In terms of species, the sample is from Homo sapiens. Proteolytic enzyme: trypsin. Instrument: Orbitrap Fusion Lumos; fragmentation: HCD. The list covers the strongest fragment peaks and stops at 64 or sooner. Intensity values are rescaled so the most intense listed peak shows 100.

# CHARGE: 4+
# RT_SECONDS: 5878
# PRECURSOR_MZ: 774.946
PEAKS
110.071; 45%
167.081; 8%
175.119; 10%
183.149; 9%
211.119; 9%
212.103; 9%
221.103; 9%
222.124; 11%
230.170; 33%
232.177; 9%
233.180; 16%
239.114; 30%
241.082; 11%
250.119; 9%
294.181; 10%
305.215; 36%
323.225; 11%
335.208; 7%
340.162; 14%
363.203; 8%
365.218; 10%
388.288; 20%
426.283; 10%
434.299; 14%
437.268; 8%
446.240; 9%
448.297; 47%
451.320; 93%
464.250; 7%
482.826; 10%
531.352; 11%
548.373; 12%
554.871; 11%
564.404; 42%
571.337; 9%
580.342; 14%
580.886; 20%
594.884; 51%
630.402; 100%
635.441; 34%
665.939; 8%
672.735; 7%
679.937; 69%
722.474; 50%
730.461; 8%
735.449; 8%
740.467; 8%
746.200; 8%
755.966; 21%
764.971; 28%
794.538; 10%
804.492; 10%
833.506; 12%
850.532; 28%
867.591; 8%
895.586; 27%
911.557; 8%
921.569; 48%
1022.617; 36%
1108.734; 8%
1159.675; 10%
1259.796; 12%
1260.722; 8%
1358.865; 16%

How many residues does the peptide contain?
21 amino acid residues.

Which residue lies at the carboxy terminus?
K, that is, lysine.

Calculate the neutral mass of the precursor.
M = (m/z − 1.00728) × 4 = 3095.755 Da.

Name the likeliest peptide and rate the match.
[TMTpro]-GK[TMTpro]TPPVAVTS[Phospho]PITHTAQSALK[TMTpro] [confident]

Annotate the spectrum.
451.320 is y1, 564.404 is y2, 635.441 is y3, 722.474 is y4, 850.532 is y5, 921.569 is y6, 1022.617 is y7, 1159.675 is y8, 580.342 is y8(2+), 1260.722 is y9, 794.538 is b2, 895.586 is b3, 448.297 is b3(2+), 594.884 is b6(2+), 1259.796 is b7, 630.402 is b7(2+), 1358.865 is b8, 679.937 is b8(2+), 730.461 is b9(2+), 833.506 is y5-17, 571.337 is y8-18(2+), 764.971 is b10-98(2+), 867.591 is a3, 211.119 is internal TH-28, 221.103 is internal TH-18, 239.114 is internal TH, 294.181 is internal PPV, 340.162 is internal THT, 365.218 is internal PPVA, 110.071 is imm. H, 305.215 is whole tag

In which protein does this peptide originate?
Neuron navigator 1 (NAV1, Q8NEY1), residues 532 to 552.

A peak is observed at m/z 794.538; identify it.
m/z 794.538 is assigned as b2, that is, the first 2 residues (GK), charge 1+.

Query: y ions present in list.
y1, y2, y3, y4, y5, y6, y7, y8 and y9.

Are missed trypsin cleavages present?
No cut occurred after K2, so the count is 1.